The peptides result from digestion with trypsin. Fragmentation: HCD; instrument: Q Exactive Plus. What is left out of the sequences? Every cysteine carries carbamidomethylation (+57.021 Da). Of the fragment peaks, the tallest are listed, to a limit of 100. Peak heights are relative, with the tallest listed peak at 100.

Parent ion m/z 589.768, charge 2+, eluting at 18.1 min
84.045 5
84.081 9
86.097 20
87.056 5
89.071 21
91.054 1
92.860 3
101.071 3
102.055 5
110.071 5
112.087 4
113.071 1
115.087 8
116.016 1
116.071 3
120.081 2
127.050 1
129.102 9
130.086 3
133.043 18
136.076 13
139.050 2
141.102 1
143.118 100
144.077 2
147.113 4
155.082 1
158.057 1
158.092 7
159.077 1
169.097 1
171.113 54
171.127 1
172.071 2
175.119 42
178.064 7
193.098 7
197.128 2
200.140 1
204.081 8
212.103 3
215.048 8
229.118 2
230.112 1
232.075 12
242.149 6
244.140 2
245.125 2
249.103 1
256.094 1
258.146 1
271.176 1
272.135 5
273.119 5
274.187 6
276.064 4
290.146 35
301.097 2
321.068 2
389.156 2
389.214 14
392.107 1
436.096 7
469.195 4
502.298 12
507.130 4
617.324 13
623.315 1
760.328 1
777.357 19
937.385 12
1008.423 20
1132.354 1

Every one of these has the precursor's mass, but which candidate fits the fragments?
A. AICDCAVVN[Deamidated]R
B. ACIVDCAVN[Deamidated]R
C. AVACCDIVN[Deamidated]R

Answer: C
How many b and y ions match? 3 for A, 4 for B and 11 for C.

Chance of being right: 0.99
Explained peaks: 143.118 -> a(2) | 171.113 -> b(2) | 175.119 -> y(1) | 290.146 -> y(2) | 1008.423 -> y(8) | 86.097 -> L/I immonium | 777.357 -> y(6) | 133.043 -> C(cam) immonium | 389.214 -> y(3) | 617.324 -> y(5) | 937.385 -> y(7) | 502.298 -> y(4) | 232.075 -> AC internal | 204.081 -> AC-CO internal | 436.096 -> CCD internal | 158.092 -> y(1)-NH3 | 242.149 -> b(3) | 272.135 -> y(2)-H2O | 273.119 -> y(2)-NH3 | 112.087 -> R-NH3 immonium | 276.064 -> CD internal | 469.195 -> y(7)++ | 507.130 -> ACCD internal | 321.068 -> CC internal | 229.118 -> DI internal | 392.107 -> ACC internal | 760.328 -> y(6)-NH3